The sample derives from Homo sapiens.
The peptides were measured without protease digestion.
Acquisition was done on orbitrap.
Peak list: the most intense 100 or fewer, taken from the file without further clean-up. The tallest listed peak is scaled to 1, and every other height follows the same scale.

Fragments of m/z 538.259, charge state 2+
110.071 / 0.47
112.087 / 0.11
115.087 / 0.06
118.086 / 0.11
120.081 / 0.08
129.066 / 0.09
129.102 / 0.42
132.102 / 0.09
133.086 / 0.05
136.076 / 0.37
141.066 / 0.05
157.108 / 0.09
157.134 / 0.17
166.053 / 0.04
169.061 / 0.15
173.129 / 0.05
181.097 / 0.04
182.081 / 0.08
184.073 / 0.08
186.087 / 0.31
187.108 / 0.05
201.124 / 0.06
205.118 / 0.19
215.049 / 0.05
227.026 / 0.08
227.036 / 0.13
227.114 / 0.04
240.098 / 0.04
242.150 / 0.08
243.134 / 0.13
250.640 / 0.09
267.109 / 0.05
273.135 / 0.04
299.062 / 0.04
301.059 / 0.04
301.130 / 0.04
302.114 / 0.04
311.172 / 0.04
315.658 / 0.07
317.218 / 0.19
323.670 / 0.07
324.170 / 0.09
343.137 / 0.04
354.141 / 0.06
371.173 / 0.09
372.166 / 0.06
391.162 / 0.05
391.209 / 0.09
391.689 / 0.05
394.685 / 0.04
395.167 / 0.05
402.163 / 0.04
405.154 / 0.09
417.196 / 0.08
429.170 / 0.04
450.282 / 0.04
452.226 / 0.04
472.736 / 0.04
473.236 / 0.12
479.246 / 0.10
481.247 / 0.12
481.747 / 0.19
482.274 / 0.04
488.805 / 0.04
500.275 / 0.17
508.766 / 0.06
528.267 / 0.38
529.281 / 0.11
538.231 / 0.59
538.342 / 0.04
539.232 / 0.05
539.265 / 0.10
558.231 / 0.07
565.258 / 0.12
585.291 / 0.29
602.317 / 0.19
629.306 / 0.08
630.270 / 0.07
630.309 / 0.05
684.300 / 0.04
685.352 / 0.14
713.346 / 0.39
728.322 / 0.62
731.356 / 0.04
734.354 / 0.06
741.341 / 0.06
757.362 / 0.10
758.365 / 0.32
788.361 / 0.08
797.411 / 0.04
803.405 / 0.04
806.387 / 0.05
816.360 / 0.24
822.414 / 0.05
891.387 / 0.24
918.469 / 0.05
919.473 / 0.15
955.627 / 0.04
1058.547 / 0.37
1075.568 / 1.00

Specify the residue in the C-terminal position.
Leucine or isoleucine, i.e. L/I.

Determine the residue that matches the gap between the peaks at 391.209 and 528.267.
The two peaks differ by 137.058; this matches histidine (H), residue mass 137.059.

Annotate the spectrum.
132.102  y1 +L
391.209  b3 +RSF
528.267  b4 +H
585.291  b5 +G
713.346  b6 +Q
816.360  b7 +C
242.150  y2-H2O
243.134  y2-NH3
227.114  b2-NH3
500.275  a4
685.352  a6
788.361  a7
110.071  immonium H
112.087  immonium R-NH3
120.081  immonium F

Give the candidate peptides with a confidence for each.
RSFHGQCQL, secure, 99%

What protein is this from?
Zinc finger CCCH domain-containing protein 7A (ZC3H7A, Q8IWR0), residues 624 to 632.